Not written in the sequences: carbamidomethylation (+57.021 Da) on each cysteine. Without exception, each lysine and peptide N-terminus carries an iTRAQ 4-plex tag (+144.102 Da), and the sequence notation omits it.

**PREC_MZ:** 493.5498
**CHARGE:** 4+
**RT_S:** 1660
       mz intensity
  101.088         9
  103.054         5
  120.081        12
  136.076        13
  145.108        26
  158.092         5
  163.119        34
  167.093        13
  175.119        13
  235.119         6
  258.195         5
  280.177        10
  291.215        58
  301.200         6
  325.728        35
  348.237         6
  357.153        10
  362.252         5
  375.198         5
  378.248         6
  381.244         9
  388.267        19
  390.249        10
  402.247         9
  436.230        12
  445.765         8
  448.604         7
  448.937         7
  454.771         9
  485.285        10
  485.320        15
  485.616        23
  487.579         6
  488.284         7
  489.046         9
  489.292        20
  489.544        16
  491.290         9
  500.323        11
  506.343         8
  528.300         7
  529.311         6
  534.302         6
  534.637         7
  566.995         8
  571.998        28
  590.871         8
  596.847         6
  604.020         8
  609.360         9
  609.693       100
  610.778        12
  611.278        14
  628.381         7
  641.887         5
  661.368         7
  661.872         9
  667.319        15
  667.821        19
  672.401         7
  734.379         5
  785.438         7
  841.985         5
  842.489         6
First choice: LLEQYKEESKK [strong, 90%]
Mods: only the fixed ones; Formula: C78[13C]12H151N19[15N]4O25; Error: +8.4 ppm; Organism: Homo sapiens; Order not shown by the fragments: S9-K10
Peak identities:
mz,ion
136.076,imm Y
145.108,intact tag
258.195,b1
291.215,y1
325.728,y3 2+
381.244,y4-H2O 2+
390.249,y4 2+
445.765,y5-H2O 2+
448.604,y7 3+
448.937,y7 3+ M+1
454.771,y5 2+
489.046,prec-H2O 4+
489.292,prec-NH3 4+
489.544,prec-NH3 4+ M+1
491.290,y8 3+
500.323,b3
534.302,y9 3+
534.637,y9 3+ M+1
571.998,y10 3+
590.871,y6 2+
596.847,b7 2+
628.381,b4
661.368,b8 2+
661.872,b8 2+ M+1
672.401,y7 2+

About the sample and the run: Sample from Homo sapiens. Experimental condition: material: brain vessel tissue; groups in itraq mix: control and three intracranial aneurysm subgroups (pooled). Peptides were generated by digestion with trypsin. Tandem mass spectra were obtained on LTQ Orbitrap by means of HCD fragmentation.